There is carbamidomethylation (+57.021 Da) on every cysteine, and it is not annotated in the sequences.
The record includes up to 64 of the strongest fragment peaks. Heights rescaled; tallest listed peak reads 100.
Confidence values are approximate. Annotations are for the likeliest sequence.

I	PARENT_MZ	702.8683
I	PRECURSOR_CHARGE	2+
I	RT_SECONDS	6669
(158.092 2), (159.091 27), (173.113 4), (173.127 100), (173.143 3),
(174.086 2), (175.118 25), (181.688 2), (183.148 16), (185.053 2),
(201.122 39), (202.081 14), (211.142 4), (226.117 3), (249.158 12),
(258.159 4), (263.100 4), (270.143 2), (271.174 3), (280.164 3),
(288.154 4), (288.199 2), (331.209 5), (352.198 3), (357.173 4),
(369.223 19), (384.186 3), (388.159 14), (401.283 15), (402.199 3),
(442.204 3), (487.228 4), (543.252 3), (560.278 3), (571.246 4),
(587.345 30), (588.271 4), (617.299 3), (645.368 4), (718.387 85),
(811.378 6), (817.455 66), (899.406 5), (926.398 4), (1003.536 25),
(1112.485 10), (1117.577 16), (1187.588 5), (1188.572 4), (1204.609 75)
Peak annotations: 175.118 = y1 +R | 288.199 = y2 +L | 401.283 = y3 +L | 587.345 = y5 +GE | 718.387 = y6 +M | 817.455 = y7 +V | 1003.536 = y8 +W | 1117.577 = y9 +N | 1204.609 = y10 +S | 201.122 = b2 +TV | 288.154 = b3 +S | 402.199 = b4 +N | 588.271 = b5 +W | 158.092 = y1-17 | 271.174 = y2-17 | 1187.588 = y10-17 | 270.143 = b3-18 | 384.186 = b4-18 | 571.246 = b5-17 | 173.127 = a2 | 560.278 = a5 | 174.086 = int(SN-28) | 202.081 = int(SN) | 388.159 = int(SNW) | 487.228 = int(VSNW) | 159.091 = imm(W)
ID: TVSNWVMGELLR
Probability correct: 0.99
Elemental formula: C62H101N17O18S
Error: -0.8 ppm
Explained intensity: 81%
Backbone bonds with an ion: 9 of 11
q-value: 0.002
From protein: Aspartyl/glutamyl-tRNA(Asn/Gln) amidotransferase subunit B (gatB, A0ABM8RD47)
Location: 343-354
Precursor neutral mass: 1403.722 Da

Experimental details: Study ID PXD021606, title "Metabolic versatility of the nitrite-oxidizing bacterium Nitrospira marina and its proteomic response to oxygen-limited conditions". Sample organism: Nitrospira marina Nb-295. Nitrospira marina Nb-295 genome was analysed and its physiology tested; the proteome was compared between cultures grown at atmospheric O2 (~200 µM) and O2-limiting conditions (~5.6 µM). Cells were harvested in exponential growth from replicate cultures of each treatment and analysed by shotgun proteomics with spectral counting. Sample details: strain: Nb-295; material: cells. Digestion: trypsin. The experiment used Q Exactive as its mass spectrometer.